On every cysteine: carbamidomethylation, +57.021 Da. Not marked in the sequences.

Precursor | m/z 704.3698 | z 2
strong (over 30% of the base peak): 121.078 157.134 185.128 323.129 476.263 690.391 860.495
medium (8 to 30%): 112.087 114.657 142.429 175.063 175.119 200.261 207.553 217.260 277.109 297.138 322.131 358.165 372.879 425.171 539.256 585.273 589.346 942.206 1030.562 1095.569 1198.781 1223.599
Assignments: {"y1 +R": 175.119, "y4 +PFG": 476.263, "y5 +L": 589.346, "y6 +T": 690.391, "y8 +GL": 860.495, "y11 +ESM(ox)": 1223.599, "b2 +AL": 185.128, "y10-CH4SO": 1030.562, "a2": 157.134, "imm(R-NH3)": 112.087}
Peptide candidates:
- ALESM(ox)GLTLPFGR, almost certain, 99%
Formula: C62H102N16O19S; Theoretical neutral mass: 1406.7228 Da; Bond coverage: 6 of 12; Residues whose order the peaks leave open: A1-L2, E3-M5, G6-L7, P10-G12

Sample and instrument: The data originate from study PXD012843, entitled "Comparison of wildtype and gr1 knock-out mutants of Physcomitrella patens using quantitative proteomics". Taxon: Physcomitrium patens. Digestion enzyme: trypsin. The instrument was Q Exactive, and the fragmentation method was HCD.